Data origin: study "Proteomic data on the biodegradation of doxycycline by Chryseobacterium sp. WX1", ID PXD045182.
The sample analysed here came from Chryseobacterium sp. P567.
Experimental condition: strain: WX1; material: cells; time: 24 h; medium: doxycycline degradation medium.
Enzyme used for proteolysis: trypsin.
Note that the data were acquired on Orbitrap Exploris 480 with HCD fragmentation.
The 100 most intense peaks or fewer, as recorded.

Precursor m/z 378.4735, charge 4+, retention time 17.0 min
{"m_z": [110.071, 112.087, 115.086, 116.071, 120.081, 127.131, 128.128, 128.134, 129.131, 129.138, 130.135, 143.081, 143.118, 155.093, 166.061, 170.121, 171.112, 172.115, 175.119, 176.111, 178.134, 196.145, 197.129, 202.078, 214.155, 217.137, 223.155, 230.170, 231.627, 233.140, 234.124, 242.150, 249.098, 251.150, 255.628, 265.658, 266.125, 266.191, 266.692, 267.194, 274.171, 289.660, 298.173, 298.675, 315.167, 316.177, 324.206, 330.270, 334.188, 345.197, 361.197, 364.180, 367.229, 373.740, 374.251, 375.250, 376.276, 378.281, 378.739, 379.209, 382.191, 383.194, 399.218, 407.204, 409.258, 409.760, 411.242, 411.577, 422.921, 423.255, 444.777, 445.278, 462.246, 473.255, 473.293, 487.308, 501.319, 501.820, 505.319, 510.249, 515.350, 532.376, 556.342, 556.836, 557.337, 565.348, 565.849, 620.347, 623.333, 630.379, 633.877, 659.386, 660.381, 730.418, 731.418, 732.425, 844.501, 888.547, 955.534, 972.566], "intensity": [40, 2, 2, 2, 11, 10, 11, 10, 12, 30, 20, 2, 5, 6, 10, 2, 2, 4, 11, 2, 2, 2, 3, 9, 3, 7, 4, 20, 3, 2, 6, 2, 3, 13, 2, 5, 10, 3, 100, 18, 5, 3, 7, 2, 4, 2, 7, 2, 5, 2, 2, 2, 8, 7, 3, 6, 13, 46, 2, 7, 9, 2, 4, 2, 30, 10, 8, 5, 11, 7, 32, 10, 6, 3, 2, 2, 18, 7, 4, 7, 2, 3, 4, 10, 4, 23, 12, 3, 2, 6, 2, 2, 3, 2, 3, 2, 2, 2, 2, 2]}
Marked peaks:
y1 +R	175.119
y2 +K(+229.16)	532.376
y2++	266.692
y3++ +D	324.206
y4++ +V	373.740
y5++ +A	409.258
y6 +A	888.547
y6++	444.777
y7++ +L	501.319
y8++ +Q	565.348
y9++ +H	633.877
y9+++	422.921
b3 +MIH	382.191
b4 +Q	510.249
b4++	255.628
b5 +L	623.333
y2-NH3	515.350
y3-NH3	630.379
y8-H2O++	556.342
y8-NH3++	556.836
b3-H2O	364.180
a2	217.137
internal AA-CO	115.086
internal AA	143.081
internal AV-CO	143.118
internal AV	171.112
internal QL-CO	214.155
internal IH-CO	223.155
internal QL	242.150
internal IH	251.150
internal HQ	266.125
internal IHQ	379.209
internal DK(+229.16)	473.293
immonium H	110.071
immonium R-NH3	112.087
intact tag	230.170
reporter	127.131
reporter	128.128
reporter	128.134
reporter	129.131
reporter	129.138
reporter	130.135
y2++ isotope	267.194
b3 isotope	383.194
y5++ isotope	409.760
y9+++ isotope	423.255
y6++ isotope	445.278
y7++ isotope	501.820
y8-NH3++ isotope	557.337
y8++ isotope	565.849
Call: MIHQLAAVDK(+229.16)R [very strong, 99%]
Molecular formula: C63[13C]4H116N19[15N]O17S
Share of listed intensity explained: 70%
Bonds covered: 9 of 10
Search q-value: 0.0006
Neutral mass: 1509.865 Da
Order not fixed by the main ion series: M1-I2